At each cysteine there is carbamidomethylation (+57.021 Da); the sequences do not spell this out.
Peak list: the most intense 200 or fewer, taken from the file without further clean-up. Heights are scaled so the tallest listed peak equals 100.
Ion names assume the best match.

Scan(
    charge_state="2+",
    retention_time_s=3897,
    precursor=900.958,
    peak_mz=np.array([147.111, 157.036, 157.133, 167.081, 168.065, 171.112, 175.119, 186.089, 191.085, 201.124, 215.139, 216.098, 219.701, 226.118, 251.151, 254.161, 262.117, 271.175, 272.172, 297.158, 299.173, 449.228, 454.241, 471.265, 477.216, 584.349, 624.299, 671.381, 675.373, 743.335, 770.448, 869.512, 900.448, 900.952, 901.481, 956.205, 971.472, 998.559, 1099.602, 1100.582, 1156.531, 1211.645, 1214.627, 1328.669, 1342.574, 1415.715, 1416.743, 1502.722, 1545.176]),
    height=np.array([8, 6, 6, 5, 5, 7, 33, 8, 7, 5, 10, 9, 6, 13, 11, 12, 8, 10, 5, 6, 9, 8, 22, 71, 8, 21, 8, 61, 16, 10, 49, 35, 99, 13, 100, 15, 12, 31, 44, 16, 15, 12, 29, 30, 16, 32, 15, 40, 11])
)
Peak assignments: 471.265 -> y4, 671.381 -> y6, 770.448 -> y7, 1099.602 -> y10, 1502.722 -> y14, 869.512 -> y8, 175.119 -> y1, 1415.715 -> y13, 998.559 -> y9, 1328.669 -> y12, 1214.627 -> y11, 454.241 -> y4-NH3, 584.349 -> y5, 900.952 -> p²⁺, 226.118 -> int. PQ, 271.175 -> a3, 299.173 -> b3, 216.098 -> int. QS, 171.112 -> b2, 201.124 -> int. SL
What it could be: {"LGQSSNDTEVVSLPQAR": "secure, 99%"}
Formula: C74H125N23O29; Calculated mass: 1799.9014 Da; Share of listed intensity explained: 55%; Bond coverage: 13 of 16; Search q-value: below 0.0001

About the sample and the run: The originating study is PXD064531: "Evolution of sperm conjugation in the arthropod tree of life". Experimental condition: organism: Cuerna striata; material: spermatostyles (pooled from several males); extract: SDS-PAGE gel slice, in-gel tryptic digest; fraction: gel slice 2. Digest: trypsin. The instrument used was Orbitrap Fusion Lumos.